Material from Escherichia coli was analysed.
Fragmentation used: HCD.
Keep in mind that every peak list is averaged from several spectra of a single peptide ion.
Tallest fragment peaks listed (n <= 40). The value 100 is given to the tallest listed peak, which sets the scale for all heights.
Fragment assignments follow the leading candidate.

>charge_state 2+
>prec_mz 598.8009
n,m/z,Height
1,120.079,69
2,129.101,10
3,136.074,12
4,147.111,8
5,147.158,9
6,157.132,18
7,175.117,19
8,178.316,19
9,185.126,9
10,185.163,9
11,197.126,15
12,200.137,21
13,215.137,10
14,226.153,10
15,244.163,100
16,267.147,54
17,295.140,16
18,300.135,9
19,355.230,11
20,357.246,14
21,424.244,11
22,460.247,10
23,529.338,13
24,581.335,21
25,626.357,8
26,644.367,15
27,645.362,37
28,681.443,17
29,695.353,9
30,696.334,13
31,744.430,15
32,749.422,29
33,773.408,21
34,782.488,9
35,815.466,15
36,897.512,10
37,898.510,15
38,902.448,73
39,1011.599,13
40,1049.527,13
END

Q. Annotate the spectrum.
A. y1 175.117, y4 529.338, y5 644.367, y6 773.408, y7 902.448, y8 1049.527, b2 295.140, y5-H2O 626.357, a2 267.147, internal LQI 355.230, Imm-F 120.079

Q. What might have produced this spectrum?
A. FFEEDLQIR, 0.99

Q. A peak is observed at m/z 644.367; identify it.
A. It is y5 at m/z 644.367: the last 5 residues (DLQIR), charge 1+.

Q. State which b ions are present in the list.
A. b2.

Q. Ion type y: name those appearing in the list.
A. y1, y4, y5, y6, y7 and y8.